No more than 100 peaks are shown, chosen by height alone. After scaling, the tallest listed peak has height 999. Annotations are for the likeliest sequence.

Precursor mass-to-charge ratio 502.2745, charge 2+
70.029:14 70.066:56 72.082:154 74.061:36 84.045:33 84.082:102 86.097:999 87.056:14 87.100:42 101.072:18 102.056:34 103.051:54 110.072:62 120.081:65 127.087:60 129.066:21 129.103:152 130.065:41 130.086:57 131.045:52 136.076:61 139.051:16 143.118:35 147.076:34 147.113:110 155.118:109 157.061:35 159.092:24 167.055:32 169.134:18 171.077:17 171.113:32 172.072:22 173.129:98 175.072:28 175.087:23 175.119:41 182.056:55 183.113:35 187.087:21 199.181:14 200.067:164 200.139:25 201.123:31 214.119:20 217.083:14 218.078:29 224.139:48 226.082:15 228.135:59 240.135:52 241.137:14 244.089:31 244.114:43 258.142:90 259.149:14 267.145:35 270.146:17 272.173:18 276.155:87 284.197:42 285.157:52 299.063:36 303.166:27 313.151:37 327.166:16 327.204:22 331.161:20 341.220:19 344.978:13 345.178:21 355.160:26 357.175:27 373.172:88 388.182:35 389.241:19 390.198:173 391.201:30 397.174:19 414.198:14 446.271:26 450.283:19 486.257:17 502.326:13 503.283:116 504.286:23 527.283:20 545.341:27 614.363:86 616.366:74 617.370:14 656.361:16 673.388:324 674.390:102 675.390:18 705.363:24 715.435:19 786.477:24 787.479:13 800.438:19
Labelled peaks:
y1: 147.113
y2: 276.155
y3: 390.198
y5: 616.366
y6: 673.388
y7: 786.477
b1: 131.045
b2: 218.078
b3: 331.161
b4: 388.182
y1-H2O: 129.103
y1-NH3: 130.086
y2-H2O: 258.142
y3-NH3: 373.172
y4-NH3: 486.257
y6-NH3: 656.361
b2-H2O: 200.067
b3-H2O: 313.151
a1: 103.051
a3: 303.166
int. IG-CO: 143.118
int. IG: 171.113
int. SI-CO: 173.129
int. SI-H2O: 183.113
int. IN-CO: 200.139
int. SI: 201.123
int. IN: 228.135
int. IGL: 284.197
int. LIN: 341.220
int. INE: 357.175
immonium E-H2O: 84.045
immonium K-NH3: 84.082
immonium L/I: 86.097
immonium N: 87.056
immonium E: 102.056
immonium L/I M+1: 87.100
y3 M+1: 391.201
y5 M+1: 617.370
y6 M+1: 674.390
y6 M+2: 675.390
y7 M+1: 787.479
Peptide: [Carbamyl]-SSIGLINEK (confident)
Calculated monoisotopic mass: 1002.5346 Da; Residues the ladder does not order: none

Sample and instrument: The sample is from Homo sapiens. Sample conditions: material: lung tissue; clinical group: lung squamous cell carcinoma tumor; method: label-free LC-MS/MS, Q Exactive, basic reversed-phase fractionation; fraction: bRPLC fraction 06. Cleavage enzyme: trypsin. The technique used to fragment the peptides was HCD.